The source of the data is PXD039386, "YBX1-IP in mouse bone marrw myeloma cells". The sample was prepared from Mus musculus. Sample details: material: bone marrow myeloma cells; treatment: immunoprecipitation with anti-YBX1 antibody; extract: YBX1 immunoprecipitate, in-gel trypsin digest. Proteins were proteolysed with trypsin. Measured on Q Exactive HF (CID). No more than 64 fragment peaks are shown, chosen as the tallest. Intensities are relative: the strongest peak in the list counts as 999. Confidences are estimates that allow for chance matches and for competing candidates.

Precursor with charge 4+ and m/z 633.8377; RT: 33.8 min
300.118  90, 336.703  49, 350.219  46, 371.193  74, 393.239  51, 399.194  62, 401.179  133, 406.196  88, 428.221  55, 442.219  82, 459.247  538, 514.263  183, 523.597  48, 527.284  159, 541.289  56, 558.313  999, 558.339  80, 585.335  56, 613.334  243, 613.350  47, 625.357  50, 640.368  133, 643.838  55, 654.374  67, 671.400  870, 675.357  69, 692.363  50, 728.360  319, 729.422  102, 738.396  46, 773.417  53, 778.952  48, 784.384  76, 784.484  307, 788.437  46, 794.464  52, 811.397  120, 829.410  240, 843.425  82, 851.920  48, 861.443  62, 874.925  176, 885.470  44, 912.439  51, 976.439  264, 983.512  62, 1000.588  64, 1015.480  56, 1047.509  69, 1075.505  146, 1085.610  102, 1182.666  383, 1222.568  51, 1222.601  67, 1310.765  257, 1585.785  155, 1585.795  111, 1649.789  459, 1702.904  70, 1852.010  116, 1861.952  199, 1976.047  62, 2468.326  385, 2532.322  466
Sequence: REDIVDTM(ox)VFKPSDVLLVHFR [0.99]
Calculated mass: 2531.3206 Da
Error: +0.4 ppm
Explained intensity: 75%
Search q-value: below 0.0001
Protein match: Ataxin-2-like protein (Atxn2l, Q7TQH0)
Measured neutral mass: 2531.322 Da
Explained peaks:
- 300.118: int PSD
- 350.219: int LVH
- 401.179: b3
- 406.196: b7-18(2+)
- 442.219: y3-17
- 459.247: y3
- 514.263: b4
- 541.289: y4-17
- 558.313: y4
- 585.335: a5
- 613.334: b5
- 625.357: int PSDVLL
- 654.374: y5-17
- 671.400: y5
- 728.360: b6
- 729.422: y12(2+)
- 778.952: y13(2+)
- 784.484: y6
- 811.397: b7-18
- 829.410: b7
- 874.925: b15(2+)
- 912.439: b8-64
- 976.439: b8
- 1075.505: b9
- 1085.610: y9
- 1182.666: y10
- 1222.568: b10
- 1310.765: y11
- 1585.785: b14-64
- 1649.789: b14
- 1861.952: b16
- 2532.322: p